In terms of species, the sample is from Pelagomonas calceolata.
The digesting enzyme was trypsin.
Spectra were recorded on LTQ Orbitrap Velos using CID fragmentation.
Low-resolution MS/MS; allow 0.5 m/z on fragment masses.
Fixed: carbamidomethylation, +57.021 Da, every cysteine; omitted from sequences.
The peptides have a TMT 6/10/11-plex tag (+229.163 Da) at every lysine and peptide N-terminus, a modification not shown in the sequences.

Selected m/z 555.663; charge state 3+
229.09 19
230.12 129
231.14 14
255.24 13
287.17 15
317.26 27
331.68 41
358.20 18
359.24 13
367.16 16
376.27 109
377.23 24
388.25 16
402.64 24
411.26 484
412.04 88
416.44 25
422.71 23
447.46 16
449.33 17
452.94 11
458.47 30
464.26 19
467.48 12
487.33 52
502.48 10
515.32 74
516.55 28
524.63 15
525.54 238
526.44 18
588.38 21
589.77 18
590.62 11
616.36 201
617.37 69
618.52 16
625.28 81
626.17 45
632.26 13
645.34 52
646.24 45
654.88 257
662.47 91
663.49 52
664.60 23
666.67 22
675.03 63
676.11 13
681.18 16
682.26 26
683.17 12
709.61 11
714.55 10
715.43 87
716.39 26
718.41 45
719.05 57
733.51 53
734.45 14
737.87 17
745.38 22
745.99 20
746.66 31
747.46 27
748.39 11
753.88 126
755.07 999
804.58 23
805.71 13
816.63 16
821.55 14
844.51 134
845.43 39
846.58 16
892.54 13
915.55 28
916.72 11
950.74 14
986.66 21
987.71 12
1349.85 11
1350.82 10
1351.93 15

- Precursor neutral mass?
  Result 1663.967 Da; calc: (m/z − 1.00728) × 3.

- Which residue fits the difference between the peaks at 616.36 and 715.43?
  A difference of 99.07 is observed; it matches valine (V), residue mass 99.07.

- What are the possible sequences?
  SVAEVEAAFRK (almost certain)

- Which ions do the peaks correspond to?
  376.27 -> y1, 821.55 -> y5, 411.26 -> y5^2+, 525.54 -> y7^2+, 625.28 -> y9^2+, 675.03 -> y10^2+, 317.26 -> b1, 487.33 -> b3, 616.36 -> b4, 715.43 -> b5, 844.51 -> b6, 422.71 -> b6^2+, 915.55 -> b7, 458.47 -> b7^2+, 986.66 -> b8, 645.34 -> b10^2+, 515.32 -> y2-NH3, 662.47 -> y3-NH3, 733.51 -> y4-NH3, 804.58 -> y5-NH3, 588.38 -> a4, 377.23 -> y1 M+1, 617.37 -> b4 M+1, 716.39 -> b5 M+1, 734.45 -> y4-NH3 M+1, 805.71 -> y5-NH3 M+1, 845.43 -> b6 M+1, 916.72 -> b7 M+1, 987.71 -> b8 M+1

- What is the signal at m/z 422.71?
  It is b6^2+ at m/z 422.71: the first 6 residues (SVAEVE), charge 2+.